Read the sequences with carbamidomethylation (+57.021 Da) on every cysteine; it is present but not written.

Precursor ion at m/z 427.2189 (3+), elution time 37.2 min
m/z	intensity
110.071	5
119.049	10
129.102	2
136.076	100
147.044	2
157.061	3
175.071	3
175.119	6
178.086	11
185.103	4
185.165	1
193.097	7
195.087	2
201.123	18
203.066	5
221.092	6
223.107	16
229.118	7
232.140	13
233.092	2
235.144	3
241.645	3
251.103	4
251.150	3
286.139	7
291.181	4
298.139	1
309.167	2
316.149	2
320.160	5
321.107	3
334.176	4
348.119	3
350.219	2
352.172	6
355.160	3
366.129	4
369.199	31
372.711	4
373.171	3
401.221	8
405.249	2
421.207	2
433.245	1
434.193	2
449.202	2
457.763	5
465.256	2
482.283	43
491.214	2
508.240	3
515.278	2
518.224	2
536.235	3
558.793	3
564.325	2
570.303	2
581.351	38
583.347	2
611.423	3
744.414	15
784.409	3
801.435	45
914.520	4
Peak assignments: 175.119 = y1, 232.140 = y2, 369.199 = y3, 185.103 = y3++, 482.283 = y4, 241.645 = y4++, 581.351 = y5, 291.181 = y5++, 744.414 = y6, 372.711 = y6++, 801.435 = y7, 401.221 = y7++, 914.520 = y8, 457.763 = y8++, 515.278 = y9++, 558.793 = y10++, 251.103 = b2, 366.129 = b3, 536.235 = b5, 352.172 = y3-NH3, 465.256 = y4-NH3, 564.325 = y5-NH3, 784.409 = y7-NH3, 233.092 = b2-H2O, 348.119 = b3-H2O, 518.224 = b5-H2O, 223.107 = a2, 508.240 = a5, 175.071 = SD-CO internal, 193.097 = GY-CO internal, 195.087 = HG internal, 201.123 = DL-CO internal, 203.066 = SD internal, 221.092 = GY internal, 229.118 = DL internal, 251.150 = IH internal, 286.139 = DLG internal, 298.139 = SDL-H2O internal, 316.149 = SDL internal, 320.160 = GYV internal, 334.176 = LGY internal, 350.219 = VIH internal, 373.171 = SDLG internal, 433.245 = LGYV internal, 449.202 = DLGY internal, 110.071 = imm H, 136.076 = imm Y
Potential peptides: {"YSDLGYVIHGR": "firm, 99%"}
Mods: none
Elemental formula: C58H86N16O17
Calculated monoisotopic mass: 1278.6357 Da
Explained intensity: 90%
Backbone bonds with an ion: 10 of 10
From protein: Ectonucleotide pyrophosphatase/phosphodiesterase family member 7 (ENPP7, Q6UWV6)
Species: Homo sapiens
Neutral mass: 1278.635 Da

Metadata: Sample from Homo sapiens. Fragmentation method: HCD.